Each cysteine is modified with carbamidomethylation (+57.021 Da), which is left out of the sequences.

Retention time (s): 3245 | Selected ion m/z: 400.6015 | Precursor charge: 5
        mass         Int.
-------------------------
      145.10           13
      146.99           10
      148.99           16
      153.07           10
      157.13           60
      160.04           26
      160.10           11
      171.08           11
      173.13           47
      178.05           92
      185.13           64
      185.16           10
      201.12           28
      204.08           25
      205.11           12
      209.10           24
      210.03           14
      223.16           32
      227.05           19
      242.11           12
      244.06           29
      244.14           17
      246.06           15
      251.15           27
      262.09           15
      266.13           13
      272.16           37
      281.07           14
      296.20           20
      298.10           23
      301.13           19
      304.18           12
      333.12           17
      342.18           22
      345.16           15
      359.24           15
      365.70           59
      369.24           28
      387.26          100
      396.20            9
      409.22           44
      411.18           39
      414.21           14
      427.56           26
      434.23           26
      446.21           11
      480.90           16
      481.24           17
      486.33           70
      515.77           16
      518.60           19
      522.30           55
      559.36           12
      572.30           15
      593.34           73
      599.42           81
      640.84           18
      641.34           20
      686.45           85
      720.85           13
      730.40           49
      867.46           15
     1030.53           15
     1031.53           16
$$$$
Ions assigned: 185.13 [y1], 205.11 [y3++], 244.14 [y6+++], 262.09 [b2], 272.16 [y2], 333.12 [b3], 345.16 [internal CAI], 365.70 [y6++], 409.22 [y3], 411.18 [internal LCH], 414.21 [internal HIY], 427.56 [y10+++], 434.23 [y7++], 446.21 [b4], 480.90 [y11+++], 481.24 [y11+++ 13C], 515.77 [y8++], 518.60 [y12+++], 522.30 [y4], 572.30 [y9++], 593.34 [y5], 640.84 [y10++], 641.34 [y10++ 13C], 720.85 [y11++], 730.40 [y6], 867.46 [y7], 1030.53 [y8], 1031.53 [y8 13C]
Leading candidate: TCAILCHIYHHALHSR(+10.01), 0.99
Modifications: a heavy SILAC label on R16; Chemical formula: C80[13C]6H133N25[15N]4O22S2; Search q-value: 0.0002; Neutral mass: 1997.971 Da; Residues whose order the peaks leave open: T1-C2

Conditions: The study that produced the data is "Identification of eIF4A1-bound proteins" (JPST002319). Species sampled: Homo sapiens. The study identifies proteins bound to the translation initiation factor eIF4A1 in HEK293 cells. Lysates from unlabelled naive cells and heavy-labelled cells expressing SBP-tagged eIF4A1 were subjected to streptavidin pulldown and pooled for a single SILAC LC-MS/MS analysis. Proteolysis: trypsin. Source instrument: Q Exactive.